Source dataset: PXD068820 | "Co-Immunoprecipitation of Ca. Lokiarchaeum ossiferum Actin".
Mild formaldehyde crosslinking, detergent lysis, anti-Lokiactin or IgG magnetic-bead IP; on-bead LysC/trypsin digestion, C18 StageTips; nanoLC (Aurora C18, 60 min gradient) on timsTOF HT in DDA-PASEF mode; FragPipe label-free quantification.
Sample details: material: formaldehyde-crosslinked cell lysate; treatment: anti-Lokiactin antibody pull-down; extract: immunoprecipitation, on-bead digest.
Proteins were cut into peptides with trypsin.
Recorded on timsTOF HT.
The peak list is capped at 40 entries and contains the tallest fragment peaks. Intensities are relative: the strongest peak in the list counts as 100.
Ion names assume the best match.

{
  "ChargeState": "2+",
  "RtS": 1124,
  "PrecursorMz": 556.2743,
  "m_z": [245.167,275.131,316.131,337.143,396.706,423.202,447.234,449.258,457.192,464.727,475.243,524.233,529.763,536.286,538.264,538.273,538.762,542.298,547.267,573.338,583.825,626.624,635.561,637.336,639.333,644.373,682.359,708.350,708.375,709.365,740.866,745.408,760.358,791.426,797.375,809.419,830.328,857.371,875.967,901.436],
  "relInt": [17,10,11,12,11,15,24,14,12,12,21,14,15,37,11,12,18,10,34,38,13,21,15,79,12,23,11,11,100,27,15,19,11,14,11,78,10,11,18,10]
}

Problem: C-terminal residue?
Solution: Arginine [R].

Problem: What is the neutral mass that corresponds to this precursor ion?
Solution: Evaluating 2 × (m/z − 1.00728) gives 1110.534 Da.

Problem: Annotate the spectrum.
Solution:
- y7-NH3^2+, 396.706
- y3, 423.202
- y9-H2O^2+, 475.243
- y4, 536.286
- precursor-H2O^2+, 547.267
- y5-CH4SO, 573.338
- y5, 637.336
- y6-CH4SO, 644.373
- y6, 708.375
- y7, 809.419

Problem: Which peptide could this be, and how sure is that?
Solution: SGGTTATLM(+15.99)TR
Probability: 99%

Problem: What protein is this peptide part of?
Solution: Large ribosomal subunit protein uL2 (rpl2, A0ABY6HRV1), residues 122 to 132.

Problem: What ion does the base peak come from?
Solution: Identity of m/z 708.375: y6 - the last 6 residues (ATLMTR), charge 1+.

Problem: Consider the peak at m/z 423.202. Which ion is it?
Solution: m/z 423.202 is identified as y3, representing the last 3 residues (MTR), charge 1+.

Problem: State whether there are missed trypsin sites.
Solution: None.